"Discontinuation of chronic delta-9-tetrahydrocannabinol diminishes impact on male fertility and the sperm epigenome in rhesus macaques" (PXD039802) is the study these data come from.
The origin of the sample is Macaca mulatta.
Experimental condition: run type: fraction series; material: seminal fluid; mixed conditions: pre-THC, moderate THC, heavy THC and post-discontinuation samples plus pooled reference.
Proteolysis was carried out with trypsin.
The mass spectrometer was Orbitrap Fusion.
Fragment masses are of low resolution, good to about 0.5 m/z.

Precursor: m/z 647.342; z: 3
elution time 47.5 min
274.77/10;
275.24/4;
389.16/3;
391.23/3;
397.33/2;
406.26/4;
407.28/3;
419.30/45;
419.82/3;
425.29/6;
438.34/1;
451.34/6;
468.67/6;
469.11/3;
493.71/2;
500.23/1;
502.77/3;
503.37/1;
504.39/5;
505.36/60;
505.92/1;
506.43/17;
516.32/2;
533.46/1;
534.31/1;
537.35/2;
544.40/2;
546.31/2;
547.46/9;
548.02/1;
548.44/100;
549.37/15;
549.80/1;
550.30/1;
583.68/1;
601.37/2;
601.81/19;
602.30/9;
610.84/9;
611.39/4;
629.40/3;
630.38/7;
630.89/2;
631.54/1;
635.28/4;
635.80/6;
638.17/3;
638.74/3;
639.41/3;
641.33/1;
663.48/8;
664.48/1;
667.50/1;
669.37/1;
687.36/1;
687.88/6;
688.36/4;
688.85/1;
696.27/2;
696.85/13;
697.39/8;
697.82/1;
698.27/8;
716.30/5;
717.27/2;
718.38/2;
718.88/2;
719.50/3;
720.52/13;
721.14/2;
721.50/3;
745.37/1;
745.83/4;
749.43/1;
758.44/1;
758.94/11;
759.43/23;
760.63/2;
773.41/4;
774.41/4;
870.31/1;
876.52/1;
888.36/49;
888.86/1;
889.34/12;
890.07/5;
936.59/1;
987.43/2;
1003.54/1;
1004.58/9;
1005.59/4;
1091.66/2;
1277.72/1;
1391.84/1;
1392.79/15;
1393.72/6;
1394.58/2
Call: [+304.2071]-TVPGDTESEGDPK[+304.2071]
How sure: 0.99
PTMs: a TMTpro tag on the N-terminus and a TMTpro tag on K13 | Theoretical neutral mass: 1939.0031 Da | Explained intensity: 51% | Backbone bonds with an ion: 9 of 12 | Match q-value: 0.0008 | Source protein: ADAM metallopeptidase domain 7 (ADAM7, A0A5K1VF20) | Residues: 179-191 | Taxon: Macaca mulatta | Measured neutral mass: 1939.004 Da
Peak assignments: 274.77 (y2^2), 406.26 (b1), 425.29 (y5^2), 451.34 (y1), 502.77 (b7^2), 505.36 (b2), 546.31 (b8^2), 548.44 (y2), 549.37 (y2 M+1), 601.81 (b9-18^2), 610.84 (b9^2), 630.38 (b10-18^2), 639.41 (b10^2), 663.48 (y3), 664.48 (y3 M+1), 687.88 (b11-18^2), 696.85 (b11^2), 720.52 (y4), 758.94 (y12-18^2), 774.41 (b5), 936.59 (y6), 1004.58 (b7), 1005.59 (b7 M+1), 1091.66 (b8), 1392.79 (b11), 1393.72 (b11 M+1)